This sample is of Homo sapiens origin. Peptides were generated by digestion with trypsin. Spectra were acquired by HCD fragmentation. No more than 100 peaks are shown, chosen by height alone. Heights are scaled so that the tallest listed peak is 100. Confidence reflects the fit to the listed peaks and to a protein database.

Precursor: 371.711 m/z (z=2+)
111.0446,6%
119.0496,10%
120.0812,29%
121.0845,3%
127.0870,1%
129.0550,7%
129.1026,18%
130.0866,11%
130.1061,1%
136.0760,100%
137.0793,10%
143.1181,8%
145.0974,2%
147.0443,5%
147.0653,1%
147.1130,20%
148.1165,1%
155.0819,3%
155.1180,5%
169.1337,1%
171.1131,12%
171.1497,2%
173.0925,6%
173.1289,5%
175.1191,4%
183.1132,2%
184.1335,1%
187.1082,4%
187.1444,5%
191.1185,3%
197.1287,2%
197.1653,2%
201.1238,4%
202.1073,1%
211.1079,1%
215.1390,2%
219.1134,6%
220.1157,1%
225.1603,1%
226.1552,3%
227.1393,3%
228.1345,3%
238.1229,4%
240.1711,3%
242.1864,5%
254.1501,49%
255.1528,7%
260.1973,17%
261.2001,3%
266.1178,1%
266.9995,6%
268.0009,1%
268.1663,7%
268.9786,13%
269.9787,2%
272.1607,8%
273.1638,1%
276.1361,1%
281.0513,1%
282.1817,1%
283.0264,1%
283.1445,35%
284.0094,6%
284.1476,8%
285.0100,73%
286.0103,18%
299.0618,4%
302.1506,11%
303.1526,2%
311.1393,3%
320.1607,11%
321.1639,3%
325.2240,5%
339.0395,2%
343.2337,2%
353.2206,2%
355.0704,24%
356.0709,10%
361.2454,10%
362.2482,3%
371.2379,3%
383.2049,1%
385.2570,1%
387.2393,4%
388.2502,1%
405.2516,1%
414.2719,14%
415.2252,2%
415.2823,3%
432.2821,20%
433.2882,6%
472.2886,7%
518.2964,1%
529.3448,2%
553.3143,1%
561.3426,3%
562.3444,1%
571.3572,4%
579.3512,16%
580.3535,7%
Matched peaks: 147.1130 is y1 +K, 260.1973 is y2 +L, 361.2454 is y3 +T, 432.2821 is y4 +A, 579.3512 is y5 +F, 311.1393 is b2 +YF, 129.1026 is y1-H2O, 130.0866 is y1-NH3, 242.1864 is y2-H2O, 343.2337 is y3-H2O, 414.2719 is y4-H2O, 561.3426 is y5-H2O, 283.1445 is a2, 145.0974 is int. AT-CO, 155.0819 is int. AT-H2O, 173.0925 is int. AT, 187.1444 is int. TL-CO, 191.1185 is int. FA-CO, 197.1287 is int. TL-H2O, 215.1390 is int. TL, 219.1134 is int. FA, 302.1506 is int. FAT-H2O, 320.1607 is int. FAT, 120.0812 is imm(F), 136.0760 is imm(Y), 121.0845 is imm(F) isotope, 130.1061 is y1-H2O isotope, 137.0793 is imm(Y) isotope, 148.1165 is y1 isotope, 220.1157 is int. FA isotope, 261.2001 is y2 isotope, 284.1476 is a2 isotope, 303.1526 is int. FAT-H2O isotope, 321.1639 is int. FAT isotope, 362.2482 is y3 isotope, 433.2882 is y4 isotope, 562.3444 is y5-H2O isotope, 580.3535 is y5 isotope
ID: YFATLK
Assignment confidence: 98%
Modified residues: none | Neutral mass: 741.407 Da | Order not shown by the fragments: none